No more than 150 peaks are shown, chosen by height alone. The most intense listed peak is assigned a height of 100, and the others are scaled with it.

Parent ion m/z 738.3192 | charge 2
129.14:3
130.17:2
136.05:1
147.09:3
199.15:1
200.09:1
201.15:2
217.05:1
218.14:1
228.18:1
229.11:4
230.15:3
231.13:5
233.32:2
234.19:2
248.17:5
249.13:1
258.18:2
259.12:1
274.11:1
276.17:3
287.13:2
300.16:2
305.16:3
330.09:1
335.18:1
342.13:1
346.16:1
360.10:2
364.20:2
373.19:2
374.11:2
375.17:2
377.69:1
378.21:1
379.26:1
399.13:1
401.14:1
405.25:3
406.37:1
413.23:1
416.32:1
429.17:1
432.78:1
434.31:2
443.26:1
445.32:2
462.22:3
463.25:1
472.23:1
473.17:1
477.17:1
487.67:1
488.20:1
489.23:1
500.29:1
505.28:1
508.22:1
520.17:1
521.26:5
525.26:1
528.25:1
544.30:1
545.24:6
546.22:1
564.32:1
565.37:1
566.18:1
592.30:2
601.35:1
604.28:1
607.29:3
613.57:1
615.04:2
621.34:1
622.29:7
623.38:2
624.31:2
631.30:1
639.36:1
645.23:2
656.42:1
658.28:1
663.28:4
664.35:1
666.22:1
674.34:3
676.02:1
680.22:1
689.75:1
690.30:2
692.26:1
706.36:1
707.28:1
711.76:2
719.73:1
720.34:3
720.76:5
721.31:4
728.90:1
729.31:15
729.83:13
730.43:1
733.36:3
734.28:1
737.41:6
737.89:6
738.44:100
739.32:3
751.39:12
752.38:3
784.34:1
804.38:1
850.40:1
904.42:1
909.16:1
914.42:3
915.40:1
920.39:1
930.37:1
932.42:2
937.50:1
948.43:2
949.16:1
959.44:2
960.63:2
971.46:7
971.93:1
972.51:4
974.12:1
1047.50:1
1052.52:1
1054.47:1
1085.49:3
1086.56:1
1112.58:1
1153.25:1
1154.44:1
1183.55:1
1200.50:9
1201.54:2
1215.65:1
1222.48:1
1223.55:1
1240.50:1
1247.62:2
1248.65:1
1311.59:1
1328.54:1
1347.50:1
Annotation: 729.31 p-H2O^2; 751.39 y7; 1200.50 y11; 971.46 y9; 622.29 y6; 545.24 b5-NH3; 521.26 y5; 248.17 a2; 914.42 y8; 147.09 y1; 276.17 b2; 129.14 y1-H2O; 752.38 y7+i; 1085.49 y10; 674.34 y12^2; 733.36 y7-H2O; 305.16 y3; 201.15 y2-NH3; 623.38 y6+i; 1201.54 y11+i; 258.18 b2-H2O; 374.11 b3-NH3; 287.13 y3-H2O; 373.19 b3-H2O; 434.31 y4; 1086.56 y10+i; 544.30 b5-H2O; 218.14 y2; 1311.59 b12-H2O; 488.20 b4-NH3; 546.22 b5-NH3+i; 136.05 imm Y; 1240.50 b11-H2O; 915.40 y8+i; 505.28 b4; 477.17 a4; 1347.50 y12; 1154.44 b10-NH3; 416.32 y4-H2O; 604.28 y6-H2O
Assignment: QFDNGYETSESAK (prob. 99%)
Modifications: none | Theoretical neutral mass: 1474.6212 Da | Error: +1.8 ppm | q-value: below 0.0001 | Measured neutral mass: 1474.624 Da

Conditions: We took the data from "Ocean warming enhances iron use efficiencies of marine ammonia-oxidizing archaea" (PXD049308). Sample origin: Nitrosopumilus maritimus SCM1. Experimental condition: strain: SCM1; material: whole cells; medium: trace metal clean medium with 1 mM ammonia. Proteolytic enzyme: trypsin. MS instrument: Orbitrap Fusion. Low-resolution MS/MS; allow 0.5 m/z on fragment masses.